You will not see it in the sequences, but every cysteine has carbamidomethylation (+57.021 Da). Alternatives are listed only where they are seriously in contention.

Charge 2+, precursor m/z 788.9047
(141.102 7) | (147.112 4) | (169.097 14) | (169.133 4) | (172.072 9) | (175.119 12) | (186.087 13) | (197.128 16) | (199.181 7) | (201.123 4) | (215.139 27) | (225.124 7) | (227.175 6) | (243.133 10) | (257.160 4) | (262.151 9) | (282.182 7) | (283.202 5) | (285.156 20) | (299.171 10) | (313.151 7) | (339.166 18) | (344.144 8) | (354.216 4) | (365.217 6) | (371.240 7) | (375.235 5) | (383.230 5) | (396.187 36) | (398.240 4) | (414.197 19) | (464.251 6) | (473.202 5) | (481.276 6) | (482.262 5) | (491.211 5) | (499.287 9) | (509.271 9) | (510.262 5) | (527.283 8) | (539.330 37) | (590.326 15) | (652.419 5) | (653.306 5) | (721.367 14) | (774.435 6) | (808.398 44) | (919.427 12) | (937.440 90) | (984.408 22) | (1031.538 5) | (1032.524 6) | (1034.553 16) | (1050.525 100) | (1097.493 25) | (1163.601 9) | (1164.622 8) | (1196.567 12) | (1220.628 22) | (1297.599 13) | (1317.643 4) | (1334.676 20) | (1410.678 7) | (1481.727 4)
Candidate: EINGLIESMSQISR (confident)
Modified residues: none | Bonds covered: 11 of 13 | Species: Bdellovibrio bacteriovorus | Neutral mass: 1575.795 Da
What each peak is: 172.072: int. NG | 175.119: y1 | 199.181: int. LI-CO | 201.123: int. IS | 215.139: a2 | 225.124: b2-H2O | 227.175: int. LI | 243.133: b2 | 262.151: y2 | 285.156: int. ING | 339.166: b3-H2O | 375.235: y3 | 396.187: b4-H2O | 398.240: int. INGL | 414.197: b4 | 499.287: a5 | 509.271: b5-H2O | 527.283: b5 | 590.326: y5 | 721.367: y6 | 808.398: y7 | 919.427: y8-H2O | 937.440: y8 | 1050.525: y9 | 1163.601: y10 | 1220.628: y11 | 1317.643: y12-NH3 | 1334.676: y12

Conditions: The sample: organism: Bdellovibrio bacteriovorus; material: cells; extract: whole cell extract; method: Q Exactive, HCD, 120 min gradient. Cleaved with trypsin. Fragmentation = HCD.